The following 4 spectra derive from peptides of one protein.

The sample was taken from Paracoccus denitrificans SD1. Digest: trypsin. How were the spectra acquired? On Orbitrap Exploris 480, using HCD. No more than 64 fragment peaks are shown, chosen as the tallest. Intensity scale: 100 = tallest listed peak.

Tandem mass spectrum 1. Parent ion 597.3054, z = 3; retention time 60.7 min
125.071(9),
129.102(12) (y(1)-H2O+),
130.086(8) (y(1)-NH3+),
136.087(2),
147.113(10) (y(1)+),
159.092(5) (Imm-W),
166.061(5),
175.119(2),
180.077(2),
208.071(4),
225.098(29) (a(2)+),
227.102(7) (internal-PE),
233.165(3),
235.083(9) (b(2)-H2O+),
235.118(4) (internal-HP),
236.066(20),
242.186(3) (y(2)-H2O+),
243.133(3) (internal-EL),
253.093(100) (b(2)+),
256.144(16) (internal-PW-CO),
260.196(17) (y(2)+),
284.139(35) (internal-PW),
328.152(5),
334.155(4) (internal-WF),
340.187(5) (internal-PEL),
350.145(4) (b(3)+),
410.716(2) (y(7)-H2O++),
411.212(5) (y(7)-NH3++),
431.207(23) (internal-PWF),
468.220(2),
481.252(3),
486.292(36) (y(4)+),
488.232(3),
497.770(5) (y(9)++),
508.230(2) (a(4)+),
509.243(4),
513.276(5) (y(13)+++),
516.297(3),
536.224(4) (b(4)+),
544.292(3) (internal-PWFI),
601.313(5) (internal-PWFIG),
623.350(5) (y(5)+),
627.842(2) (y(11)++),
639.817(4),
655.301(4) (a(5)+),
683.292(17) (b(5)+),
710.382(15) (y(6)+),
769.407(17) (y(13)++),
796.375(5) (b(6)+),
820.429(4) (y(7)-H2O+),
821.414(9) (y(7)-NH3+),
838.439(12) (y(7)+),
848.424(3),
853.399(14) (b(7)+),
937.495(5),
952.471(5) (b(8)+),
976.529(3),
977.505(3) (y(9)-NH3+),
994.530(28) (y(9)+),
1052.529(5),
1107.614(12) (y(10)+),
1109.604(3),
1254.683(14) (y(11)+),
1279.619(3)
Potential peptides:
* DHPWFIGVQSHPELK: near certain

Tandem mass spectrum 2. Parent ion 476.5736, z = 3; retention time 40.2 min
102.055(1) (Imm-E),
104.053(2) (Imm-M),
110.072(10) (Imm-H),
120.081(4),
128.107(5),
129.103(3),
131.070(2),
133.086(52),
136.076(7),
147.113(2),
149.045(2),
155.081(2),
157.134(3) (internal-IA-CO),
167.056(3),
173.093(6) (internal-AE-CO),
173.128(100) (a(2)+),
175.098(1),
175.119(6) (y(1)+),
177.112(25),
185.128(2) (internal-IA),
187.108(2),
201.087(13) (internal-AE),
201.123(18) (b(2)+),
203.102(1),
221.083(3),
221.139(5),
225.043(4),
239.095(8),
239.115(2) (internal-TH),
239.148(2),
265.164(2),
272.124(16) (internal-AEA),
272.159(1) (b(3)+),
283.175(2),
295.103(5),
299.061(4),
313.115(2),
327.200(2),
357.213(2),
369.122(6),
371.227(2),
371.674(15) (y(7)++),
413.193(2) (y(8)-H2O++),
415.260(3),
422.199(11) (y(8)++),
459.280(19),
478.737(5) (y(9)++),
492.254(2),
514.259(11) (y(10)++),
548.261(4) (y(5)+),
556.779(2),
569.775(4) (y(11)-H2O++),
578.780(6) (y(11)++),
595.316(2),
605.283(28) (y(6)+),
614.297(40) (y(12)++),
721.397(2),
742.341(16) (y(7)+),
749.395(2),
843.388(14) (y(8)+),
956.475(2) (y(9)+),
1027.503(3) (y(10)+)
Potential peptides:
* SIAEALTHGGMANR: near certain

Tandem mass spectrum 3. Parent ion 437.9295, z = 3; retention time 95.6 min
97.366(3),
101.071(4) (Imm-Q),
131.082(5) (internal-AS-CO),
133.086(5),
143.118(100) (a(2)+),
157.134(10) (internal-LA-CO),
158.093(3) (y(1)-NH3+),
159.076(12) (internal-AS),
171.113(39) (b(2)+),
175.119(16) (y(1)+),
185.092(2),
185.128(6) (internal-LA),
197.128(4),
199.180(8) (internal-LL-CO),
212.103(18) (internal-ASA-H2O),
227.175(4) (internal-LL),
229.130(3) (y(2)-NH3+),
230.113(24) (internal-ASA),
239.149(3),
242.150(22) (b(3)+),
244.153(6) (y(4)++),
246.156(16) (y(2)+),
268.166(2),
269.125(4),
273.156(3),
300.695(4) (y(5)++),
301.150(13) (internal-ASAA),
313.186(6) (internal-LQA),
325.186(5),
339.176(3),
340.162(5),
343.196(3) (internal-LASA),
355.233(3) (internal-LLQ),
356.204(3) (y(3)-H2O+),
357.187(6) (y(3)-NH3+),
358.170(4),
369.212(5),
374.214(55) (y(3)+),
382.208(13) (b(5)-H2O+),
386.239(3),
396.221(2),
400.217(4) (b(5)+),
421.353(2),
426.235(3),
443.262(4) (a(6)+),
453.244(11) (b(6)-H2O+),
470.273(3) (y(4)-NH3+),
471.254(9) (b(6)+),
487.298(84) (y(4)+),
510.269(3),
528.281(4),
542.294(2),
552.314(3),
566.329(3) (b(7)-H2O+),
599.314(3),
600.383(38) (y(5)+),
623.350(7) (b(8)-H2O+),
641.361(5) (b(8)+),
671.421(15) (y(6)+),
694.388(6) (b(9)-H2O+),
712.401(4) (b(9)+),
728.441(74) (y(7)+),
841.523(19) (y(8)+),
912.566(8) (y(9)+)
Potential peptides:
* GLASAALGALLQAR: near certain

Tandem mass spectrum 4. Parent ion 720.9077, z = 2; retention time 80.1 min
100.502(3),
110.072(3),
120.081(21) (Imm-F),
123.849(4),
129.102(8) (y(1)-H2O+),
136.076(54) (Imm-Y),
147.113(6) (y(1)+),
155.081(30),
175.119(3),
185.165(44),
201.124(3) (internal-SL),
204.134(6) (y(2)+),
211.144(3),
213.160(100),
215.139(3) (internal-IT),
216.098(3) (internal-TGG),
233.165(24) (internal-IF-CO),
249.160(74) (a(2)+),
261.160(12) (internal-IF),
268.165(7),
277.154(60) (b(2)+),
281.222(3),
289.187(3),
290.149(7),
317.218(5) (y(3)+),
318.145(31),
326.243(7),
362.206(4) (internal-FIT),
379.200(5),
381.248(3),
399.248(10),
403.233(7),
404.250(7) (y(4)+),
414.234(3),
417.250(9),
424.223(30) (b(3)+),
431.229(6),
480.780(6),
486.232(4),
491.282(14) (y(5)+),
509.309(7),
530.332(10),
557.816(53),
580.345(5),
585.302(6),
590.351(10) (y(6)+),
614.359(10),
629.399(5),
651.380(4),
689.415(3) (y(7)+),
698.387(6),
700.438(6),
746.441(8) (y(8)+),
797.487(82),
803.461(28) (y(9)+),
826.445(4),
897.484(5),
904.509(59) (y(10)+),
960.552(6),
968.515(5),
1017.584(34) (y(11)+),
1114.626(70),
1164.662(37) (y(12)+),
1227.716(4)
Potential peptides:
* YIFITGGVVSSLGK: near certain
Looks chimeric with: VLLPGYPAVLGAAAK/2 at m/z 720.43, with b(2)+ 213.160, y(3)+ 289.187, b(3)+ 326.243, y(6)+ 530.332, y(7)+ 629.399, y(8)+ 700.438, y(9)+ 797.487, y(10)+ 960.552, y(12)+ 1114.626, y(13)+ 1227.716

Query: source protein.
CTP synthase (pyrG, A1B8D4).

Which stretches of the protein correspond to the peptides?
YIFITGGVVSSLGK (4-17), GLASAALGALLQAR (18-31), SIAEALTHGGMANR (307-320), DHPWFIGVQSHPELK (509-523).

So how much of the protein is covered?
10% of the sequence (57 out of 547 residues).